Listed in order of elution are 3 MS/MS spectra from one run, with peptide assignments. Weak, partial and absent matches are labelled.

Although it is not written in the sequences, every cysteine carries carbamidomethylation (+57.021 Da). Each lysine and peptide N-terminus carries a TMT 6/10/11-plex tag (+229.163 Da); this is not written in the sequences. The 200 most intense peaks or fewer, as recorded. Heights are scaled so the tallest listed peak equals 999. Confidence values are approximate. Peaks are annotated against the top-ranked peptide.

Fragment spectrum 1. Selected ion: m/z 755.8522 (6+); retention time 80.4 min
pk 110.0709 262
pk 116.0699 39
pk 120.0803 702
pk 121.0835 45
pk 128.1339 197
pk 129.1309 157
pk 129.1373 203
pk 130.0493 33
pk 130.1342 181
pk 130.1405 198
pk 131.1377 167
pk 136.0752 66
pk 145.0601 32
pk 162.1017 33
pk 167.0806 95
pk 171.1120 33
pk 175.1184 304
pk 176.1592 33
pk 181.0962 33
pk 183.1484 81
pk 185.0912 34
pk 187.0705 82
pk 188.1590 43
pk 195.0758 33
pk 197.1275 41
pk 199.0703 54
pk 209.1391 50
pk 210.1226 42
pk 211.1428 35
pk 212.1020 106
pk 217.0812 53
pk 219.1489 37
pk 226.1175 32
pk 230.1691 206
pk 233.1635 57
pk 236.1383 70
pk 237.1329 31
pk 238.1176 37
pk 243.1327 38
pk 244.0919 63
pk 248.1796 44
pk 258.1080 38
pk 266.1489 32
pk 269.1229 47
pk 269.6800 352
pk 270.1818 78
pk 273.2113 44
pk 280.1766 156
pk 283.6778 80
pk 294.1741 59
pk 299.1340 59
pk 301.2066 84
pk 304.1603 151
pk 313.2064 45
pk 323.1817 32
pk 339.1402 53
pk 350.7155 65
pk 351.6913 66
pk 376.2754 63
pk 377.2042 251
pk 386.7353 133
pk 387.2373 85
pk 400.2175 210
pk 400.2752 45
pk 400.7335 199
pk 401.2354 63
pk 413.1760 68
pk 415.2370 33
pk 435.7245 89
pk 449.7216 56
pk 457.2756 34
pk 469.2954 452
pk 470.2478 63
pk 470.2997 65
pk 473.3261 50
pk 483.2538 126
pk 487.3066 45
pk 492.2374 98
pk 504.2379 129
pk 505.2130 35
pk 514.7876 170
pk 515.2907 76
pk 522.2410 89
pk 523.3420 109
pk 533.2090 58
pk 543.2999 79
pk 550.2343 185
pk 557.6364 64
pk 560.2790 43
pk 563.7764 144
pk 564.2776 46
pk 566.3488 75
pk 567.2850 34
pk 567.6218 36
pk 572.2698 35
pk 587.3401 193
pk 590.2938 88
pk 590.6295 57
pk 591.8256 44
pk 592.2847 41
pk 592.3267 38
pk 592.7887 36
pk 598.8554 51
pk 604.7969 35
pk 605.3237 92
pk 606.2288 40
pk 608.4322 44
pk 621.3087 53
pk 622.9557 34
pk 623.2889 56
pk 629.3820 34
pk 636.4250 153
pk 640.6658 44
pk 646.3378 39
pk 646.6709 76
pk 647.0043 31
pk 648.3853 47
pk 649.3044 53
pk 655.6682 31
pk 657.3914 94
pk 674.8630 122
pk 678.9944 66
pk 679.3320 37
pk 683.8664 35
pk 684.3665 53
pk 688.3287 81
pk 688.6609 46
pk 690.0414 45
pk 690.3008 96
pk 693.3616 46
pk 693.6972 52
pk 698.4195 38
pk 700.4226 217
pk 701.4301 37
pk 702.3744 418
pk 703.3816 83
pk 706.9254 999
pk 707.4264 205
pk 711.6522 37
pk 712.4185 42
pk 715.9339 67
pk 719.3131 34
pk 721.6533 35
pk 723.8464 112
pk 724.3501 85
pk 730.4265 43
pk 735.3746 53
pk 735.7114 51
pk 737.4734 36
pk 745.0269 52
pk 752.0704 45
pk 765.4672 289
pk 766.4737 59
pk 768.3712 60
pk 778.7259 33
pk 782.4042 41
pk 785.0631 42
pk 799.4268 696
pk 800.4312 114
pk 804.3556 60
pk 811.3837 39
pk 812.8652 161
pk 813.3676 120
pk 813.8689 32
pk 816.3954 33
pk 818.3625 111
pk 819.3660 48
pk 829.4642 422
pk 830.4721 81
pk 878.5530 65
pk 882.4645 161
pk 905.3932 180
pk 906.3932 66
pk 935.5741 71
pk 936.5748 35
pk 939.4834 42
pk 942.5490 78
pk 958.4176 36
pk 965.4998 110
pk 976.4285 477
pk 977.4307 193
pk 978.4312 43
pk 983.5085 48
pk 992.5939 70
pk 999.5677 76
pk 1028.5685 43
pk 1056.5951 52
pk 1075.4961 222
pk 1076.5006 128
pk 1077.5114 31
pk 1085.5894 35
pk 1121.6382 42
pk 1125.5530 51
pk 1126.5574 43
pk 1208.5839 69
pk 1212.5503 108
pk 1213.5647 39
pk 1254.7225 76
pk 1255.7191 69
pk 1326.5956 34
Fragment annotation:
m/z 175.1184: y1 +R
m/z 304.1603: y2 +E
m/z 504.2379: y4 +AE
m/z 690.3008: y6 +GE
m/z 818.3625: y8 +GA
m/z 905.3932: y9 +S
m/z 976.4285: y10 +A
m/z 1075.4961: y11 +V
m/z 1212.5503: y12 +H
m/z 1326.5956: y13 +N
m/z 812.8652: y16 2+ +PNS
m/z 301.2066: b1 +A
m/z 400.2752: b2 +V
m/z 449.7216: b6 2+
m/z 563.7764: b8 2+ +LD
m/z 592.2847: b9 2+ +G
m/z 958.4176: y10-H2O
m/z 804.3556: y16-NH3 2+
m/z 469.2954: b3-H3PO4
m/z 566.3488: b4-H3PO4
m/z 400.7335: b6-H3PO4 2+
m/z 457.2756: b7-H3PO4 2+
m/z 1028.5685: b8-H3PO4
m/z 514.7876: b8-H3PO4 2+
m/z 1085.5894: b9-H3PO4
m/z 543.2999: b9-H3PO4 2+
m/z 591.8256: b10-H3PO4 2+
m/z 723.8464: b12-H3PO4 2+
m/z 273.2113: a1
m/z 258.1080: internal AGE
m/z 270.1818: internal VIG
m/z 299.1340: internal PNS
m/z 339.1402: internal SNH
m/z 413.1760: internal PNSN
m/z 550.2343: internal PNSNH
m/z 560.2790: internal PPHLD
m/z 649.3044: internal PNSNHV
m/z 110.0709: imm(H)
m/z 120.0803: imm(F)
m/z 230.1691: cleaved tag
m/z 128.1339: reporter ion
m/z 129.1309: reporter ion
m/z 129.1373: reporter ion
m/z 130.1342: reporter ion
m/z 130.1405: reporter ion
m/z 131.1377: reporter ion
m/z 121.0835: imm(F) M+1
m/z 401.2354: b6-H3PO4 2+ M+1
m/z 470.2997: b3-H3PO4 M+1
m/z 515.2907: b8-H3PO4 2+ M+1
m/z 564.2776: b8 2+ M+1
m/z 592.3267: b10-H3PO4 2+ M+1
m/z 592.7887: b9 2+ M+1
m/z 724.3501: b12-H3PO4 2+ M+1
m/z 813.3676: y16 2+ M+1
m/z 813.8689: y16 2+ M+2
m/z 819.3660: y8 M+1
m/z 906.3932: y9 M+1
m/z 977.4307: y10 M+1
m/z 978.4312: y10 M+2
m/z 1076.5006: y11 M+1
m/z 1077.5114: y11 M+2
Top hit: AVS[Phospho]PPHLDGPPS[Phospho]PRS[Phospho]PVIGSEVFLPNSNHVASGAGEAEER
Match probability: 0.60
Other contenders: AVS[Phospho]PPHLDGPPS[Phospho]PRSPVIGS[Phospho]EVFLPNSNHVASGAGEAEER (0.15); AVS[Phospho]PPHLDGPPSPRS[Phospho]PVIGS[Phospho]EVFLPNSNHVASGAGEAEER (0.10)
Too few site-determining ions to place the modification firmly.
Measured neutral mass: 4529.070 Da

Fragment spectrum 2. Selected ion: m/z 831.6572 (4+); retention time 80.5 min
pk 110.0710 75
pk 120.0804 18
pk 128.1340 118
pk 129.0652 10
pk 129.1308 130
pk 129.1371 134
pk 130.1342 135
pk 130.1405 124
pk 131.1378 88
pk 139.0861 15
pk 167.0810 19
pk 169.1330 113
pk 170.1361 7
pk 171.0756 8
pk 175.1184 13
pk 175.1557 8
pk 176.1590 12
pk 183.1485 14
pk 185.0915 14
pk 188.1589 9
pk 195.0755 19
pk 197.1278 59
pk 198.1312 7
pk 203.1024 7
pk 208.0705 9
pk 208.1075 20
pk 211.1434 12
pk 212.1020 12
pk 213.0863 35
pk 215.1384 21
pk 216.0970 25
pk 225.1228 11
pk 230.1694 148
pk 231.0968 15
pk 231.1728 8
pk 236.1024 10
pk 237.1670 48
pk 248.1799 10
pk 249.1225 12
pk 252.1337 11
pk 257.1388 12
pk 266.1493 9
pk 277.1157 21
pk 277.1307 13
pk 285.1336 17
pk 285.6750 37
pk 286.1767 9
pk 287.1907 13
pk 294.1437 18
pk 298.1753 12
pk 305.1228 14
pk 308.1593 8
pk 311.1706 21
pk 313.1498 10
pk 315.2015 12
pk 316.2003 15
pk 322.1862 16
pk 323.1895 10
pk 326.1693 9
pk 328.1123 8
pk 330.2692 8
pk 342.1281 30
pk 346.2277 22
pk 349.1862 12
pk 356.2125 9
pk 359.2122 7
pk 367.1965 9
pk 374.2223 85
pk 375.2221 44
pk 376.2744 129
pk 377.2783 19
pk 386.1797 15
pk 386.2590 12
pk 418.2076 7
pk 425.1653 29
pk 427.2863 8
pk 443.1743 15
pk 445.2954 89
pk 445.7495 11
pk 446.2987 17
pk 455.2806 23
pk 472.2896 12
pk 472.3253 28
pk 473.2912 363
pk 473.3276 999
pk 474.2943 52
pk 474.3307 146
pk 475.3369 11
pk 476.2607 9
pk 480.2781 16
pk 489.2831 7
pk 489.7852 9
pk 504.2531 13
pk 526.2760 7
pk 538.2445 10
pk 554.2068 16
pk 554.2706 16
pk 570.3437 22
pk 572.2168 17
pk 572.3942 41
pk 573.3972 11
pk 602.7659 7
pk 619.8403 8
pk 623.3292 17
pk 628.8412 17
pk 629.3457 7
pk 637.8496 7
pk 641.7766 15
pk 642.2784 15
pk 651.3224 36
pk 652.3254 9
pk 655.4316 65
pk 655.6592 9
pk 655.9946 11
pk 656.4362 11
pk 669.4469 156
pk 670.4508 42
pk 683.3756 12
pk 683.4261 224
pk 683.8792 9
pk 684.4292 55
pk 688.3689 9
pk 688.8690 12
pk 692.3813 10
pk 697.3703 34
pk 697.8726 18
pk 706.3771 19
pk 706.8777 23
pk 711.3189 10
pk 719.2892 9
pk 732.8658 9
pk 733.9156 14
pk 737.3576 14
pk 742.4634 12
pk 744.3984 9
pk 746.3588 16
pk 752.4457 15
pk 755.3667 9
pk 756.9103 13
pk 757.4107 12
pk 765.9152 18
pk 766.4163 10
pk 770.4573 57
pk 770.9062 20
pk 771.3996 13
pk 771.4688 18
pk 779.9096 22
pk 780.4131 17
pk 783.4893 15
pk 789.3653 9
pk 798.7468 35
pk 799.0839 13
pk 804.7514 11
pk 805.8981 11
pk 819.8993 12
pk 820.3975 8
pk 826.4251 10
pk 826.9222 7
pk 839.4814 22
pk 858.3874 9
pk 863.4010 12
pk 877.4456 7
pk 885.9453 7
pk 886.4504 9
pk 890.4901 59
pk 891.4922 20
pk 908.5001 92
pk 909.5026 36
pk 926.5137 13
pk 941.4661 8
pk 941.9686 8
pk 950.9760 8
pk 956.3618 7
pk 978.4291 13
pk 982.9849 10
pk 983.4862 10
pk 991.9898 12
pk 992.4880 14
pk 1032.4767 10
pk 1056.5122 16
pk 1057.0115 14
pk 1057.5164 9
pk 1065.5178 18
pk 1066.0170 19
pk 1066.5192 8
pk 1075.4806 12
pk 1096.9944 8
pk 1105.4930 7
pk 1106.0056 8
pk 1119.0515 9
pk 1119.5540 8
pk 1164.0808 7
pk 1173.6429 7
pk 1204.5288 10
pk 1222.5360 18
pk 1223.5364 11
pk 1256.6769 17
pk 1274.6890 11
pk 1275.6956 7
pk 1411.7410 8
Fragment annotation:
m/z 376.2744: y1 +K
m/z 473.3276: y2 +P
m/z 237.1670: y2 2+
m/z 572.3942: y3 +V
m/z 669.4469: y4 +P
m/z 783.4893: y5 +N
m/z 287.1907: b1 +G
m/z 374.2223: b2 +S
m/z 473.2912: b3 +V
m/z 570.3437: b4 +P
m/z 683.4261: b5 +L
m/z 770.4573: b6 +S
m/z 356.2125: b2-H2O
m/z 455.2806: b3-H2O
m/z 752.4457: b6-H2O
m/z 839.4814: b7-H2O
m/z 926.5137: b8-H3PO4
m/z 755.3667: b13-H2O 2+
m/z 346.2277: a2
m/z 445.2954: a3
m/z 655.4316: a5
m/z 742.4634: a6
m/z 169.1330: internal VP-CO
m/z 183.1485: internal PL-CO
m/z 185.0915: internal PD-CO
m/z 197.1278: internal VP
m/z 203.1024: internal ET-CO
m/z 211.1434: internal PL
m/z 212.1020: internal NP
m/z 213.0863: internal PD
m/z 231.0968: internal ET
m/z 257.1388: internal HF-CO
m/z 266.1493: internal PPA
m/z 285.1336: internal HF
m/z 298.1753: internal PLS
m/z 311.1706: internal NPV
m/z 342.1281: internal PDE
m/z 367.1965: internal PPAT
m/z 386.1797: internal THF
m/z 443.1743: internal PDET
m/z 504.2531: internal PPATH
m/z 554.2706: internal PATHF
m/z 572.2168: internal PDETE
m/z 651.3224: internal PPATHF
m/z 110.0710: imm(H)
m/z 120.0804: imm(F)
m/z 230.1694: cleaved tag
m/z 128.1340: reporter ion
m/z 129.1308: reporter ion
m/z 129.1371: reporter ion
m/z 130.1342: reporter ion
m/z 130.1405: reporter ion
m/z 131.1378: reporter ion
m/z 170.1361: internal VP-CO M+1
m/z 198.1312: internal VP M+1
m/z 231.1728: cleaved tag M+1
m/z 375.2221: b2 M+1
m/z 377.2783: y1 M+1
m/z 446.2987: a3 M+1
m/z 474.2943: b3 M+1
m/z 474.3307: y2 M+1
m/z 475.3369: y2 M+2
m/z 573.3972: y3 M+1
m/z 652.3254: internal PPATHF M+1
m/z 656.4362: a5 M+1
m/z 670.4508: y4 M+1
m/z 684.4292: b5 M+1
Top hit: GSVPLSSS[Phospho]PPATHFPDETEIT[Phospho]NPVPK at M+1
Match probability: 0.20
Other contenders: GSVPLSSS[Phospho]PPATHFPDET[Phospho]EITNPVPK at M+1 (0.20); GSVPLSSS[Phospho]PPAT[Phospho]HFPDETEITNPVPK at M+1 (0.20); GSVPLSS[Phospho]SPPATHFPDETEIT[Phospho]NPVPK at M+1 (0.05)
Too few site-determining ions to place the modification firmly.
Measured neutral mass: 3322.600 Da (M+1 peak)

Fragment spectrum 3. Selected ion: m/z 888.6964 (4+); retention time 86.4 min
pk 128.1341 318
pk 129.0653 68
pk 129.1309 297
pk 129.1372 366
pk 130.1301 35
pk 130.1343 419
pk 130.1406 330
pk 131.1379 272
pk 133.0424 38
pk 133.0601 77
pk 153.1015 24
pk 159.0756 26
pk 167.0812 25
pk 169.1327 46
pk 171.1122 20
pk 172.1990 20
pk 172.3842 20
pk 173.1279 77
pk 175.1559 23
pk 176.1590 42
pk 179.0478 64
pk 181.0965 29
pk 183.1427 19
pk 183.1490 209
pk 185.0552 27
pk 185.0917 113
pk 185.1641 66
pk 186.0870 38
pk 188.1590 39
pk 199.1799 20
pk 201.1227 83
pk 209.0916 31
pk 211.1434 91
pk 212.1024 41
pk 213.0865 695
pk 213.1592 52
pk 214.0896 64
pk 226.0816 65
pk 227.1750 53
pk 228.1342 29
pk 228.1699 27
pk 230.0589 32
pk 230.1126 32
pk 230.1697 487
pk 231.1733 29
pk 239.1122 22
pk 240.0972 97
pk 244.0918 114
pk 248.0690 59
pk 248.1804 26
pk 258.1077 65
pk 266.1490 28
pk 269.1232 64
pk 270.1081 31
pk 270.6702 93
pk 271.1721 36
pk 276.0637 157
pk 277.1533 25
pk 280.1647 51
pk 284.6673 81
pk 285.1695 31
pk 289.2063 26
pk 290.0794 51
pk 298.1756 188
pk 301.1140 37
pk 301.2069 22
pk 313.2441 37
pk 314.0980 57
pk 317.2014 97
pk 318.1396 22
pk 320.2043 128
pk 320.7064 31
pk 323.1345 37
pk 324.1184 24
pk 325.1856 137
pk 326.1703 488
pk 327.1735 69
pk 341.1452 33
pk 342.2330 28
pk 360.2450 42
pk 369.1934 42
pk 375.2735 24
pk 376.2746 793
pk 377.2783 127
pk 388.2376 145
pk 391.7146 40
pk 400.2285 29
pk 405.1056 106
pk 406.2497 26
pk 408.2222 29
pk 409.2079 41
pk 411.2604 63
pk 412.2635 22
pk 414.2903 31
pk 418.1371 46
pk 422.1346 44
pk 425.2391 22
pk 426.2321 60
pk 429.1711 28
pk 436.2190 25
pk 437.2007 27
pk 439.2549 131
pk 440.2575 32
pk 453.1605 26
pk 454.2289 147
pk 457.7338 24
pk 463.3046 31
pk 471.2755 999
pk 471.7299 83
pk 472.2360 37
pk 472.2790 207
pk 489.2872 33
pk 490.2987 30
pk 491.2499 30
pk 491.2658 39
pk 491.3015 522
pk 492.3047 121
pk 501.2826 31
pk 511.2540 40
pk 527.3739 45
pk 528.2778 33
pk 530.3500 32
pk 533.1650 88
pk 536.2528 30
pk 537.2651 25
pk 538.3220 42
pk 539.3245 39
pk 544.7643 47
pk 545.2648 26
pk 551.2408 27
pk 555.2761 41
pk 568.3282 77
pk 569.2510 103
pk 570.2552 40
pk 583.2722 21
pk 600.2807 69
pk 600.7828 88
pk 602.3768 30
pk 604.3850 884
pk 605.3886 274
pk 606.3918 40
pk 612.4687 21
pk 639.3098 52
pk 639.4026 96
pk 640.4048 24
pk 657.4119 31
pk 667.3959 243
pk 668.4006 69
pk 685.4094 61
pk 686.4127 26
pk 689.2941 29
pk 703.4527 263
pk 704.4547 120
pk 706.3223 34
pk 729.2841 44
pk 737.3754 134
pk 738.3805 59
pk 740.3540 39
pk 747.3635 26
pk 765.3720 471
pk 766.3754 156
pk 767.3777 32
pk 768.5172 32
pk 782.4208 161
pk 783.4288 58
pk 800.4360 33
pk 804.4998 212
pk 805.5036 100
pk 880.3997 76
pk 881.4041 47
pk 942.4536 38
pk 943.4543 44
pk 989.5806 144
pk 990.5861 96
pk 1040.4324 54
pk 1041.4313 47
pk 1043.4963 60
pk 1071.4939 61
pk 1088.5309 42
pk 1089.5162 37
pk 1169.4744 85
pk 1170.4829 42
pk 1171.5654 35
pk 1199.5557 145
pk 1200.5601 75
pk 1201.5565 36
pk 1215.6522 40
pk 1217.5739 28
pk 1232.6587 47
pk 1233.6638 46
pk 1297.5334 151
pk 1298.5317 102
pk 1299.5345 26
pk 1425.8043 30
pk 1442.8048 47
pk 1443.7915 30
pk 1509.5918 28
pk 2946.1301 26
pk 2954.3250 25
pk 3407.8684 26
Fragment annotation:
m/z 376.2746: y1 +K
m/z 491.3015: y2 +D
m/z 604.3850: y3 +L
m/z 703.4527: y4 +V
m/z 804.4998: y5 +T
m/z 989.5806: y7 +GQ
m/z 1232.6587: y9 +NE
m/z 1442.8048: y11 +PI
m/z 317.2014: b1 +S
m/z 388.2376: b2 +A
m/z 489.2872: b3 +T
m/z 685.4094: b5 +PV
m/z 800.4360: b6 +N[Deamidated]
m/z 1089.5162: b8 +CE
m/z 1217.5739: b9 +Q
m/z 471.2755: b3-H2O
m/z 568.3282: b4-H2O
m/z 667.3959: b5-H2O
m/z 782.4208: b6-H2O
m/z 942.4536: b7-H2O
m/z 1071.4939: b8-H2O
m/z 1199.5557: b9-H2O
m/z 289.2063: a1
m/z 360.2450: a2
m/z 657.4119: a5
m/z 173.1279: internal TV-CO
m/z 183.1490: internal PI-CO
m/z 185.0917: internal PD-CO
m/z 185.1641: internal LV-CO
m/z 186.0870: internal GQ
m/z 199.1799: internal IL-CO
m/z 201.1227: internal TV
m/z 211.1434: internal PI
m/z 212.1024: internal QT-H2O
m/z 213.0865: internal PD
m/z 213.1592: internal LV
m/z 226.0816: internal NE-H2O
m/z 227.1750: internal IL
m/z 228.1342: internal IN
m/z 230.1126: internal QT
m/z 240.0972: internal EQ-H2O
m/z 244.0918: internal NE
m/z 248.0690: internal N[Deamidated]C-CO
m/z 258.1077: internal EQ
m/z 276.0637: internal N[Deamidated]C
m/z 280.1647: internal TPV-H2O
m/z 290.0794: internal CE
m/z 298.1756: internal TPV
m/z 301.1140: internal NEG
m/z 325.1856: internal PIN
m/z 326.1703: internal PDI
m/z 341.1452: internal QPD
m/z 405.1056: internal N[Deamidated]CE
m/z 418.1371: internal CEQ
m/z 426.2321: internal TPIN
m/z 429.1711: internal NEGQ
m/z 439.2549: internal PDIL
m/z 454.2289: internal QPDI
m/z 533.1650: internal N[Deamidated]CEQ
m/z 538.3220: internal PDILV
m/z 639.3098: internal PINEGQ
m/z 729.2841: internal PVN[Deamidated]CEQ
m/z 133.0424: imm(C(cam))
m/z 230.1697: cleaved tag
m/z 128.1341: reporter ion
m/z 129.1309: reporter ion
m/z 129.1372: reporter ion
m/z 130.1301: reporter ion
m/z 130.1343: reporter ion
m/z 130.1406: reporter ion
m/z 131.1379: reporter ion
m/z 214.0896: internal PD M+1
m/z 231.1733: cleaved tag M+1
m/z 327.1735: internal PDI M+1
m/z 377.2783: y1 M+1
m/z 440.2575: internal PDIL M+1
m/z 472.2790: b3-H2O M+1
m/z 492.3047: y2 M+1
m/z 605.3886: y3 M+1
m/z 606.3918: y3 M+2
m/z 668.4006: b5-H2O M+1
m/z 686.4127: b5 M+1
m/z 704.4547: y4 M+1
m/z 783.4288: b6-H2O M+1
m/z 805.5036: y5 M+1
m/z 943.4543: b7-H2O M+1
m/z 990.5861: y7 M+1
m/z 1200.5601: b9-H2O M+1
m/z 1201.5565: b9-H2O M+2
m/z 1233.6638: y9 M+1
Top hit: SATPVN[Deamidated]CEQPDILVS[Phospho]STPINEGQTVLDK
Match probability: 0.40
Other contenders: SAT[Phospho]PVNCEQPDILVSSTPINEGQTVLDK at M+1 (0.20); SATPVNCEQPDILVSST[Phospho]PINEGQTVLDK at M+1 (0.15); SATPVNCEQPDILVS[Phospho]STPINEGQTVLDK at M+1 (0.10)
Measured neutral mass: 3550.756 Da

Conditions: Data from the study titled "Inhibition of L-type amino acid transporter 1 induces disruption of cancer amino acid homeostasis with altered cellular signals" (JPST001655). The biological material was derived from Homo sapiens. Sample details: material: biliary tract cancer cells; strain: KKU-213; time: 30 min; extract: Fe(III)-IMAC phosphopeptide enrichment. The peptides result from digestion with trypsin. Instrument: Q Exactive.